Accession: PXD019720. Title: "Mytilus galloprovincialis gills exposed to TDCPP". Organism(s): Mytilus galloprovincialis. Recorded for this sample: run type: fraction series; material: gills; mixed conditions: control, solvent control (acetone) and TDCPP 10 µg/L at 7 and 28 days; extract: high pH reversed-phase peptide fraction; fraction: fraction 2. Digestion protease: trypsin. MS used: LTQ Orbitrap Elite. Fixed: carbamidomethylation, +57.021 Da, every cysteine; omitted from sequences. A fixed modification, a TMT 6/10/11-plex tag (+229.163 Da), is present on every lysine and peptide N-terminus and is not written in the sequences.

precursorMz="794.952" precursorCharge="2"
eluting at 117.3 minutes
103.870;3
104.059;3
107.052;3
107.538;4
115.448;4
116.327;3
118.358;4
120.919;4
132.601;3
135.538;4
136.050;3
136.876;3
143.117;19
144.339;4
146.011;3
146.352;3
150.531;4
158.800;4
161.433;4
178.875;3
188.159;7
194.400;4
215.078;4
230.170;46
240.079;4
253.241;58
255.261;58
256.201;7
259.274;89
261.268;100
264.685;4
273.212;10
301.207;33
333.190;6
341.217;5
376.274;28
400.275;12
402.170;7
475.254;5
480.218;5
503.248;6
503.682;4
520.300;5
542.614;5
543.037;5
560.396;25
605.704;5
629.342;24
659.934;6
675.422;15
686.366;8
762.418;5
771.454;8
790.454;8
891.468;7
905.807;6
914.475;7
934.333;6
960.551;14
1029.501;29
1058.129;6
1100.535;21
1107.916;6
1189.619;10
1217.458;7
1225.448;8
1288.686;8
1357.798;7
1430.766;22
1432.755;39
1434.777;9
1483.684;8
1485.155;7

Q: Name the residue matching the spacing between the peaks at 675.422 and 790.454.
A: Spacing 115.032 -> aspartate (D), residue mass 115.027.

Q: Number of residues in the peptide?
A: It contains 11 residues.

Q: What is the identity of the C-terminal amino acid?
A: Lysine, written K.

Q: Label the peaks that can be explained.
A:
- y1 +K, 376.27
- y3 +AL, 560.40
- y4 +D, 675.42
- y5 +D, 790.45
- y7 +GL, 960.55
- y9 +ND, 1189.62
- y10 +V, 1288.69
- b1 +A, 301.21
- b2 +V, 400.28
- b4 +ND, 629.34
- b5 +G, 686.37
- b7 +LD, 914.48
- b8 +D, 1029.50
- b9 +A, 1100.54
- a1, 273.21
- cleaved tag, 230.17

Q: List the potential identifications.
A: AVNDGLDDALK
Conf.: 0.99

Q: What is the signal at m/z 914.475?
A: m/z 914.475 is assigned as b7, that is, the first 7 residues (AVNDGLD), charge 1+.

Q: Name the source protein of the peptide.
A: Tetraspanin (MGAL_10B025636, A0A8B6CPR0), residues 113 to 123.